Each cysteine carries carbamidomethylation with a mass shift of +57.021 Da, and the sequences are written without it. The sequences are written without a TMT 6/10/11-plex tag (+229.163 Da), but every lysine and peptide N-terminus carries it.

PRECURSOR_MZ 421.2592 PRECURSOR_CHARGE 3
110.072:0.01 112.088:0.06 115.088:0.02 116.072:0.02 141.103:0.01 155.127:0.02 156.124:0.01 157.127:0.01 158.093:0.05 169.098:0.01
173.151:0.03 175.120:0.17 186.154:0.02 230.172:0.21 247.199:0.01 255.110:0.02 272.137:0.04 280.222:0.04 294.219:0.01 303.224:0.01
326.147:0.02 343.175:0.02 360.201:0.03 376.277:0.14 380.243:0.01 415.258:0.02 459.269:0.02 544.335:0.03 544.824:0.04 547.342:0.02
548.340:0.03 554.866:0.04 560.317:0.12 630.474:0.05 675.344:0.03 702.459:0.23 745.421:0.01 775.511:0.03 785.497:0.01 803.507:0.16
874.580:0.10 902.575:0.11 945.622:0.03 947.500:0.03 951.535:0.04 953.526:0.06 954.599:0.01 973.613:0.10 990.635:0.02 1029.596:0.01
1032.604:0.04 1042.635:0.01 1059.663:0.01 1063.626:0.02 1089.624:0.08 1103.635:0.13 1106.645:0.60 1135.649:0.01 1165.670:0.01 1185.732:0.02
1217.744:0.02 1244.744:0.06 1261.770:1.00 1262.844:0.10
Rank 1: KDTVANR (almost certain)
Precursor error: +0.2 ppm; Explained intensity: 57%; Bonds covered: 6 of 6; Stretches of unproven order: none
Assigned peaks:
112.088 → Imm-R-NH3
158.093 → y(1)-NH3+
175.120 → y(1)+
230.172 → whole tag
272.137 → y(2)-NH3+
294.219 → b(1)++
343.175 → y(3)-NH3+
360.201 → y(3)+
415.258 → precursor-H2O+++
459.269 → y(4)+
544.335 → b(6)++
560.317 → y(5)+
675.344 → y(6)+
702.459 → b(2)+
775.511 → a(3)+
785.497 → b(3)-H2O+
803.507 → b(3)+
874.580 → a(4)+
902.575 → b(4)+
945.622 → a(5)+
973.613 → b(5)+
1261.770 → precursor+

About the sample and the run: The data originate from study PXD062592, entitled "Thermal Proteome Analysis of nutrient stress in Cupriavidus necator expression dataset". The biological material was derived from Cupriavidus necator H16. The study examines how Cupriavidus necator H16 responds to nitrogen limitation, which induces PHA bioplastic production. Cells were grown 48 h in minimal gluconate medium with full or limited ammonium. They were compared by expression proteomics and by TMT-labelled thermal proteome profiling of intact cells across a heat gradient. Recorded for this sample: strain: H16; material: cells. Peptides were generated by digestion with trypsin. The instrument used was Q Exactive. The software merged each recognised isotope cluster into one peak at charge 1.